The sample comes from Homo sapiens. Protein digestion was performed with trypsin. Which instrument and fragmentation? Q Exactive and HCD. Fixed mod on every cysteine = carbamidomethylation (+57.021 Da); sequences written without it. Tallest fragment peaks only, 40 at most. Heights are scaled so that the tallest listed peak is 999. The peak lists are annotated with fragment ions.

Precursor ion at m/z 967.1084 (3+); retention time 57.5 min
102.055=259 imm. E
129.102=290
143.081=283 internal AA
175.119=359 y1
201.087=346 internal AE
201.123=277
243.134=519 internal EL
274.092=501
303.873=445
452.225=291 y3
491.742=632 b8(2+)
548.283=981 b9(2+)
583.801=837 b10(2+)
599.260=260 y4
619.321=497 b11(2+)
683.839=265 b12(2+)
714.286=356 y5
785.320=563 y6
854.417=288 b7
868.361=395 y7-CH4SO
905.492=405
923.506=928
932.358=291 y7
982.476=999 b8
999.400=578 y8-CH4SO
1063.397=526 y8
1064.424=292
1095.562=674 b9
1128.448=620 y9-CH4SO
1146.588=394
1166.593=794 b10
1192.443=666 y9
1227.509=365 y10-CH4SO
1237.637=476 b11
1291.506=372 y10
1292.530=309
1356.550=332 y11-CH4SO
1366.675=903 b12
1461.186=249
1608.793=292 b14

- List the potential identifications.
  * [+42.0106]-MDPLRAQQLAAELEVEMM[+15.9949]ADM[+15.9949]YNR [95%]

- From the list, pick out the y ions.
  y1, y3, y4, y5, y6, y7, y8, y9 and y10.

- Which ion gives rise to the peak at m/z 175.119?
  Ion y1 is the peak at m/z 175.119: the last residue (R), charge 1+.

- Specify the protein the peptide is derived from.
  Mitochondrial import inner membrane translocase subunit Tim10 (TIMM10, P62072), residues 1 to 24.